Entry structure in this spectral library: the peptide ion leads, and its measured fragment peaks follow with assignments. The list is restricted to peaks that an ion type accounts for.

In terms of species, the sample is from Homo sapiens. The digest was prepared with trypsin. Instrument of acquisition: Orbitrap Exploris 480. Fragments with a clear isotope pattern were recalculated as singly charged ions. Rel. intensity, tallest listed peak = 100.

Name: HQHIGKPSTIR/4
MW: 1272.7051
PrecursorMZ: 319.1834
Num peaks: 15
175.120 11 y1
186.125 14 y3-H2O²⁺
202.096 6 b3²⁺
266.125 4 b2
288.204 8 y2
385.174 13 b3-H2O
389.253 9 y3
403.179 6 b3
476.288 7 y4
555.324 3 y5-H2O
573.340 22 y5
701.391 6 b6
758.460 6 y7
867.463 5 b8-H2O
1273.719 100 p
Confidence in the match: very high

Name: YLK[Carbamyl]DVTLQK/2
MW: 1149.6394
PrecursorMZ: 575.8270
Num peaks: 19
129.103 35 y1-H2O
130.087 8 y1-NH3
136.077 96 imm Y
147.114 24 y1
249.161 100 a2
257.162 5 y2-H2O
258.145 10 y2-NH3
275.173 12 y2
277.156 33 b2
388.258 9 y3
448.258 10 b3
489.306 19 y4
546.263 4 b4-NH3
588.376 19 y5
703.402 69 y6
857.477 84 y7-NH3
874.506 49 y7
970.561 23 y8-NH3
987.587 18 y8
Confidence in the match: high